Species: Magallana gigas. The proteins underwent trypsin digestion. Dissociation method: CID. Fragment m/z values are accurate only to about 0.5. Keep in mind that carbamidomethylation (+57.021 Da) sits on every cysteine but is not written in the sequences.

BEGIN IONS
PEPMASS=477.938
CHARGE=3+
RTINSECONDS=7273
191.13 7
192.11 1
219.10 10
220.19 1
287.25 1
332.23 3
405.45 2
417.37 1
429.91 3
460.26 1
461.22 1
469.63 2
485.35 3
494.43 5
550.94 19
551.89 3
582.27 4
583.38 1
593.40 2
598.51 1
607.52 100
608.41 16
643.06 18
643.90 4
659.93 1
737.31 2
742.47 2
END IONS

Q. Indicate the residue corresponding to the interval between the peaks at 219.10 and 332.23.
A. The step is 113.13; leucine or isoleucine (L/I) has residue mass 113.08 and matches it.

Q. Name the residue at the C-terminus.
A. Lysine, written K.

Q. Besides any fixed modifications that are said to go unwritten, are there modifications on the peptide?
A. No.

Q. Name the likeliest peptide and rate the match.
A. FALLEYIGQIHK (secure)

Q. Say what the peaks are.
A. 191.13 (a2), 219.10 (b2), 332.23 (b3), 429.91 (y7^2), 485.35 (y8-H2O^2), 494.43 (y8^2), 550.94 (y9^2), 582.27 (y5), 583.38 (y5 iso1), 607.52 (y10^2), 643.06 (y11^2), 737.31 (b6)

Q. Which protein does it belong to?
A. Carboxypeptidase D (CGI_10014999, K1R4Y6), residues 758 to 769; number of other genes with the same peptide: 1.